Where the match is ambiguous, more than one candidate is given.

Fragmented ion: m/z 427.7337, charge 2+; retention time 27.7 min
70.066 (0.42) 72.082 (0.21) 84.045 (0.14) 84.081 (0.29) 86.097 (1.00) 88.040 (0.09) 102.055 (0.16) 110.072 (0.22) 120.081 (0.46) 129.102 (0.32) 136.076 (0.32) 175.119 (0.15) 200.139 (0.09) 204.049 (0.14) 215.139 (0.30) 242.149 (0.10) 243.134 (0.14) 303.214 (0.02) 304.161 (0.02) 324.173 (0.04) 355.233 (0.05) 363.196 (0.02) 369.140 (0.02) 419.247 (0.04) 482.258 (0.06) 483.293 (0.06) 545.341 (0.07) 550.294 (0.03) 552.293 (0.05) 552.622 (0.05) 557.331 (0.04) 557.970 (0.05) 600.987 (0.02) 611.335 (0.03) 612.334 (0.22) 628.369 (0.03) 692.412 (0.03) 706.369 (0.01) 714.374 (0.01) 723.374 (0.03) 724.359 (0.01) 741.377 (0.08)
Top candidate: LEEQLGR[Label:13C(6)15N(4)] (90%)
Molecular formula: C29[13C]6H61N7[15N]4O13 | Calculated mass: 853.4533 Da | Cleavages seen: 5 of 6 | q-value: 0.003 | Measured neutral mass: 853.453 Da
Annotation:
immonium E-H2O 84.045
immonium L/I 86.097
immonium E 102.055
a2 215.139
y2 242.149
b2 243.134
y3 355.233
y4 483.293
y5 612.334
y6 741.377

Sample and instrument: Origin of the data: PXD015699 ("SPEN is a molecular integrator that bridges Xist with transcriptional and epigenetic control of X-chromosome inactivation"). Sample species: Mus musculus. Experimental condition: material: nuclear extract; extract: GFP-trap immunoprecipitate. Protease: trypsin. The instrument was Q Exactive HF-X, and the fragmentation method was HCD.